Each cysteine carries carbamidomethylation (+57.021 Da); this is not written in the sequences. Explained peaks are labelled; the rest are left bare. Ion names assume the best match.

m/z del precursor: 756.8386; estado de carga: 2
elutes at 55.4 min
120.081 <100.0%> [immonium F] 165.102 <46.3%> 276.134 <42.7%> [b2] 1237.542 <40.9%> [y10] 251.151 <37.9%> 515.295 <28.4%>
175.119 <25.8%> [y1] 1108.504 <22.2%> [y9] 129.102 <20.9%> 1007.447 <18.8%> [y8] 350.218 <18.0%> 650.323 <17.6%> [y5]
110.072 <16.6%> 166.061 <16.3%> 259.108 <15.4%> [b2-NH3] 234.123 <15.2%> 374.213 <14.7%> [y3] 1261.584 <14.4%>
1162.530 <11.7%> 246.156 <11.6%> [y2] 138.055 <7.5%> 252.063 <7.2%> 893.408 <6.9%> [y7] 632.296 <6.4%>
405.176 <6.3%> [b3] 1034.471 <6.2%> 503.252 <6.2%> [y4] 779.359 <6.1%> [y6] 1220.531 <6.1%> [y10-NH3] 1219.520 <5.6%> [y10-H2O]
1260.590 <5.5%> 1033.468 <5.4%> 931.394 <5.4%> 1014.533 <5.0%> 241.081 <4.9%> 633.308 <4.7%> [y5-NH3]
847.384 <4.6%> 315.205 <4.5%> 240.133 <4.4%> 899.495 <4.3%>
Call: FQETNNEFEQAR
Estimated confidence: 99%
Calculated mass: 1511.6641 Da
Error: -0.9 ppm
Backbone bonds with an ion: 10 of 11
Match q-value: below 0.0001
Protein: Structural maintenance of chromosomes protein (NEMVEDRAFT_v1g237840, A7RFF3)
Location: 1028-1039
Taxon: Nematostella vectensis
Precursor neutral mass: 1511.663 Da
Order not fixed by the main ion series: F1-Q2

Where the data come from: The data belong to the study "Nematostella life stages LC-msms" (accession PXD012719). The sample analysed here came from Nematostella vectensis. Digestion protease: trypsin. Acquired on Q Exactive with HCD.